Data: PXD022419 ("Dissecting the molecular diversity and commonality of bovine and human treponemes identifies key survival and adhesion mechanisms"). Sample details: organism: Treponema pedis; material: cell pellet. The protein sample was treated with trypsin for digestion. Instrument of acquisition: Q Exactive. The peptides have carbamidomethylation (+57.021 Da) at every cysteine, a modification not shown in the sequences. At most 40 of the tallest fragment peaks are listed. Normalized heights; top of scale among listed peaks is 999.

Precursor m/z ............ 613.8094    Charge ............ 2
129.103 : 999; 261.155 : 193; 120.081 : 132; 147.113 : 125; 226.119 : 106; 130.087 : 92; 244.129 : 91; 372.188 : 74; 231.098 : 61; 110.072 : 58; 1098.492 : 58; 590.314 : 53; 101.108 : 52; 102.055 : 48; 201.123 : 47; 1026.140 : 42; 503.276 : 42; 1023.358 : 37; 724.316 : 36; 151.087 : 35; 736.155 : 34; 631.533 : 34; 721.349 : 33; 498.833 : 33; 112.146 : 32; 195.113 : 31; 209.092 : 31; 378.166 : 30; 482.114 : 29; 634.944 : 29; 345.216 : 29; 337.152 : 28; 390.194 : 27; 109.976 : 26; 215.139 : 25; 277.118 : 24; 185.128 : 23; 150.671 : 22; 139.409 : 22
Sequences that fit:
* KTEFMSLENK (0.99)
Theoretical neutral mass: 1225.6013 Da; Matched intensity: 71%; Bonds covered: 7 of 9; Measured neutral mass: 1225.604 Da; Residues whose order the peaks leave open: T2-F4
Assignments:
129.103 : 999 = y1-H2O; 261.155 : 193 = y2; 120.081 : 132 = Imm-F; 147.113 : 125 = y1; 226.119 : 106 = n/a; 130.087 : 92 = y1-NH3; 244.129 : 91 = y2-NH3; 372.188 : 74 = y3-H2O; 231.098 : 61 = n/a; 110.072 : 58 = n/a; 1098.492 : 58 = y9; 590.314 : 53 = y5; 101.108 : 52 = a1; 102.055 : 48 = Imm-E; 201.123 : 47 = n/a; 1026.140 : 42 = n/a; 503.276 : 42 = y4; 1023.358 : 37 = n/a; 724.316 : 36 = b6; 151.087 : 35 = n/a; 736.155 : 34 = n/a; 631.533 : 34 = n/a; 721.349 : 33 = y6; 498.833 : 33 = n/a; 112.146 : 32 = n/a; 195.113 : 31 = n/a; 209.092 : 31 = n/a; 378.166 : 30 = TEF internal; 482.114 : 29 = n/a; 634.944 : 29 = n/a; 345.216 : 29 = n/a; 337.152 : 28 = n/a; 390.194 : 27 = y3; 109.976 : 26 = n/a; 215.139 : 25 = n/a; 277.118 : 24 = n/a; 185.128 : 23 = n/a; 150.671 : 22 = n/a; 139.409 : 22 = n/a